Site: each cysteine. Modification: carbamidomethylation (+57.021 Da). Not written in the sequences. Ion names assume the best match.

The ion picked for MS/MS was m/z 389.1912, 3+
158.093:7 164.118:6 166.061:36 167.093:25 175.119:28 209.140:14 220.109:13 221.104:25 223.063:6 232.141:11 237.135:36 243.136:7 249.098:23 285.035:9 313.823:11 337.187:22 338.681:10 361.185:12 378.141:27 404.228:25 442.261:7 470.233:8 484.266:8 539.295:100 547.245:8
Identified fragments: 175.119 y1+, 378.141 b3+, 221.104 a2+, 249.098 b2+, 361.185 y3+, 232.141 y2+, 547.245 y5+, 158.093 y1-NH3+
Peptide call: [Gln->pyro-Glu]-QHELKADEGR (99%)
Elemental formula: C48H76N16O18
Precursor mass error: -0.5 ppm
Matched intensity: 29%
Bond coverage: 6 of 9
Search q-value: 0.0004
From protein: Trigger factor (tig, Q9I2U2)
Taxon: Pseudomonas aeruginosa

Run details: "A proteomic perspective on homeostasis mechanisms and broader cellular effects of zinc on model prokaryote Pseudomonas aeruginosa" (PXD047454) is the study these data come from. Sample species: Pseudomonas aeruginosa PAO1. Conditions of this sample: material: cells; medium: M9 minimal medium; time: 16 h (mid-log phase). Enzyme used for proteolysis: trypsin. Note that the instrument was Q Exactive.